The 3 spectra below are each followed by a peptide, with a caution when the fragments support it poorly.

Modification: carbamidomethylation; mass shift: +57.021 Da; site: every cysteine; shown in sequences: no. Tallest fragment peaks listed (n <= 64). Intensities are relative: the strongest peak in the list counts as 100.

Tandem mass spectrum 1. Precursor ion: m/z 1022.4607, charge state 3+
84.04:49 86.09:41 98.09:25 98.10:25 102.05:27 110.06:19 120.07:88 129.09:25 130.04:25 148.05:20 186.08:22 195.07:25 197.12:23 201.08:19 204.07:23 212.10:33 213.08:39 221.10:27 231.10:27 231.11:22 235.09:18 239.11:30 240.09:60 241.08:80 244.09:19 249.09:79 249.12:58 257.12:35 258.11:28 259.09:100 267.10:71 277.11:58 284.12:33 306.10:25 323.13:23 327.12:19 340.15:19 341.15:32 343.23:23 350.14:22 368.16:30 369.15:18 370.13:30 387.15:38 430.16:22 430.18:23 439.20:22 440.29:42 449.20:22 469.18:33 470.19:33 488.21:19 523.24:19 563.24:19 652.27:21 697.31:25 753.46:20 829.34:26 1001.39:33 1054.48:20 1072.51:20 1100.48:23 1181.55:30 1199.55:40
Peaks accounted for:
mz,ion
277.11,y2
430.18,b3
829.34,b7
1001.39,b9
1100.48,b10
1199.55,b11
469.18,b4-H2O
235.09,b4-H2O 2+
697.31,b6-H2O
1181.55,b11-H2O
Likeliest peptide: EHYGLDNN[+0.9840]GVVQQQAEETQEELEFEE
Match confidence: uncertain, 45%
Close rivals: EHYGLDN[+0.9840]NGVVQQQAEETQEELEFEE (outside chance, 10%)
The site of the modification is ambiguous.

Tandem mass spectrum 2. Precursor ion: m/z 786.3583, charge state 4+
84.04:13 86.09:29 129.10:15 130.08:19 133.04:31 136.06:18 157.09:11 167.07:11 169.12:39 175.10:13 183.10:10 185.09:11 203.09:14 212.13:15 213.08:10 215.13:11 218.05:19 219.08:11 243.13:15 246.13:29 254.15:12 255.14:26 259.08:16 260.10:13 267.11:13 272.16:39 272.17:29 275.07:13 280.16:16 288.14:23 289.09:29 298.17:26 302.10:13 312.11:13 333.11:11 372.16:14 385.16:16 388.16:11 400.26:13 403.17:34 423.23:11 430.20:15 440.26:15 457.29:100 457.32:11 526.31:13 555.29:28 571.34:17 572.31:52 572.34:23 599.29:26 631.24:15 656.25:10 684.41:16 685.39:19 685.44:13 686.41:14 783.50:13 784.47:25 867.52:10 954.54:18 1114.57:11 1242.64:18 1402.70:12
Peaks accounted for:
mz,ion
272.17,y2
400.26,y3
457.29,y4
572.31,y5
685.39,y6
784.47,y7
440.26,y4-NH3
555.29,y5-NH3
1114.57,y10-CH4SO
185.09,b2-H2O
272.16,a3
280.16,TPV-H2O internal
298.17,TPV internal
403.17,CLE internal
599.29,PVTWD internal
Likeliest peptide: TTPVTWDMNCLEEVCGACSM[+15.9949]VIN[+0.9840]GKPR
Match confidence: outside chance, 35%
Close rivals: TTPVTWDM[+15.9949]NCLEEVCGACSMVIN[+0.9840]GKPR (outside chance, 20%)
The site of the modification is ambiguous.

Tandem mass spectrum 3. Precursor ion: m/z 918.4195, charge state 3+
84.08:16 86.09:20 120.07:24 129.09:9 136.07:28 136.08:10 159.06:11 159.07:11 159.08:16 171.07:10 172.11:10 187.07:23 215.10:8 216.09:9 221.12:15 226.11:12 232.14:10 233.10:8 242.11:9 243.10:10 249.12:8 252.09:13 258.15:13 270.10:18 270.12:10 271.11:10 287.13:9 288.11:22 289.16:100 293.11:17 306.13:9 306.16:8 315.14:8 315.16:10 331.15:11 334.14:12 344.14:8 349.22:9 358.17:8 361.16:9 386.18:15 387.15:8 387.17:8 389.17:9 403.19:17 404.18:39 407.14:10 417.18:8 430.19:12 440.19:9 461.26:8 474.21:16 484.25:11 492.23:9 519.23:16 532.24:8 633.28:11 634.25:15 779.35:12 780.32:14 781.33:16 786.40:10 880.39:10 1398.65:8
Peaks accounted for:
mz,ion
232.14,y2
289.16,y3
404.18,y4
440.19,y8 2+
187.07,b2
288.11,b3
387.15,y4-NH3
Likeliest peptide: DATFGIYENTDKGEFWVFNDN[+0.9840]GGR
Match confidence: uncertain, 55%
Close rivals: none

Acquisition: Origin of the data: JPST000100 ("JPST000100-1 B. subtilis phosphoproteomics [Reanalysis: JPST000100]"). The sample analysed here came from Bacillus subtilis. Conditions of this sample: extract: phosphopeptide enrichment. The digestion used trypsin. The instrument was TripleTOF 5600.